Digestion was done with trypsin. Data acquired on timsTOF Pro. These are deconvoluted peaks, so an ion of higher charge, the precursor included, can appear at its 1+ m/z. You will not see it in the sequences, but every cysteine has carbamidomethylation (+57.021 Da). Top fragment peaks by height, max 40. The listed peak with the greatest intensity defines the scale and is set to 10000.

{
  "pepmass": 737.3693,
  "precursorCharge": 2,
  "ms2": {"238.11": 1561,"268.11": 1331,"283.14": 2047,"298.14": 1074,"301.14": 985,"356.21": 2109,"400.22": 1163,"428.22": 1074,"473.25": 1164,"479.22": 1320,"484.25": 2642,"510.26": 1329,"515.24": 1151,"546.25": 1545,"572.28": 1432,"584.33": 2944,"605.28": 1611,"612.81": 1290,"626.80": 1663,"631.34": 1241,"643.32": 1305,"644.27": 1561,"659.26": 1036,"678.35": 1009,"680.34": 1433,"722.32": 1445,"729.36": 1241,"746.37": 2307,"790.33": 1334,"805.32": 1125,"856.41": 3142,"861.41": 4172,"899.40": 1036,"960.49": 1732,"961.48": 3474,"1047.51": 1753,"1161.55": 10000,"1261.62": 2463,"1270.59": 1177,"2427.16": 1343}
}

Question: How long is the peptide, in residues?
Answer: The peptide has 13 residues.

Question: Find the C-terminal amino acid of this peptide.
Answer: Residue: lysine (K).

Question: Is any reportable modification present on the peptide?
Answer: No, there is none to report.

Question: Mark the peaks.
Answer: y4 = 484.25, y6 = 746.37, y7 = 861.41, y8 = 960.49, y9 = 1047.51, y10 = 1161.55, y12(2+) = 680.34, y6-NH3 = 729.36, y10-H2O(2+) = 572.28, VVNS internal = 400.22

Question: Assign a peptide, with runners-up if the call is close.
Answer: NVVNSVDYVEHAK
Estimated confidence: 99%

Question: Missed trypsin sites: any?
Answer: No.

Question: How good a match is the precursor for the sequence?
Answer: Using the theoretical m/z of 737.3703, one obtains an error of -1.3 ppm.